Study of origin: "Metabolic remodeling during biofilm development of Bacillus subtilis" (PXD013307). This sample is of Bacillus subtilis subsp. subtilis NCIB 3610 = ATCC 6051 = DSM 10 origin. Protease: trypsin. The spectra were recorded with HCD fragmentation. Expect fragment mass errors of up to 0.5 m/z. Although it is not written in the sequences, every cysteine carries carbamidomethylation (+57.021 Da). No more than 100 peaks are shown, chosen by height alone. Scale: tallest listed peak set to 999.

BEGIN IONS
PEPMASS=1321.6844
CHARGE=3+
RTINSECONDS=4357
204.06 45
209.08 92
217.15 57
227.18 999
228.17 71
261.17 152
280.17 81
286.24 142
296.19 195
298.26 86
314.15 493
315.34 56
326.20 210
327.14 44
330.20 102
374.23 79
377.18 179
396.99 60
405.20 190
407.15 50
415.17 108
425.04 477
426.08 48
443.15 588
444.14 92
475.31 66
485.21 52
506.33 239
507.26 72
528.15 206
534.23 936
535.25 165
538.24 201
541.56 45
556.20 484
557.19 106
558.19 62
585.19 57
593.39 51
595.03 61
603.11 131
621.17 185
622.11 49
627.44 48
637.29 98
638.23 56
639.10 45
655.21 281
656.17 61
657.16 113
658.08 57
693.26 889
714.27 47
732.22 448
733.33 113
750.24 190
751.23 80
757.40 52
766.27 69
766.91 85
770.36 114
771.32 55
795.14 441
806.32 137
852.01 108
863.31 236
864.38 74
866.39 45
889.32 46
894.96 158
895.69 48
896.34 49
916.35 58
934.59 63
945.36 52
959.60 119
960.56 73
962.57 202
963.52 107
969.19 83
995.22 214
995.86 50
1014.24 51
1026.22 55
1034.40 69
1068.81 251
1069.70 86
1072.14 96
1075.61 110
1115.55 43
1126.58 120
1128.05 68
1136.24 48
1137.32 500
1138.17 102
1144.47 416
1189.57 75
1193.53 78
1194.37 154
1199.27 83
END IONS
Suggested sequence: (pyro)-QPVPESEIVDNEADALHFAESIGFPVIIRPAYTLGGK
Match probability: 99%
Lower-ranked matches: none
Modified residues: cyclisation to pyroglutamate on the N-terminus; Calculated monoisotopic mass: 3962.0102 Da; Precursor error: +5.3 ppm; Share of listed intensity explained: 42%; Cleavages seen: 20 of 36; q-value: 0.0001; Protein match: Carbamoyl phosphate synthase arginine-specific large chain (carB, P18185); Precursor neutral mass: 3962.031 Da; Residues whose order the peaks leave open: Q1-P2, V3-P4, V9-L16, S21-I22, G23-F24, P25-I27, P30-Y32, G36-K37
Annotated peaks: 204.06 -> y2, 209.08 -> b2, 261.17 -> y3, 280.17 -> a3, 374.23 -> y4, 377.18 -> a4, 405.20 -> b4, 475.31 -> y5, 534.23 -> b5, 535.25 -> b5 iso1, 621.17 -> b6, 622.11 -> b6 iso1, 693.26 -> y13 2+, 732.22 -> b7-H2O, 750.24 -> b7, 751.23 -> b7 iso1, 795.14 -> y15 2+, 806.32 -> y8, 863.31 -> b8, 864.38 -> b8 iso1, 894.96 -> y17 2+, 959.60 -> y18 2+, 962.57 -> y9, 963.52 -> y9 iso1, 995.22 -> y19 2+, 1068.81 -> y20 2+, 1072.14 -> y30 3+, 1075.61 -> y10, 1137.32 -> y21 2+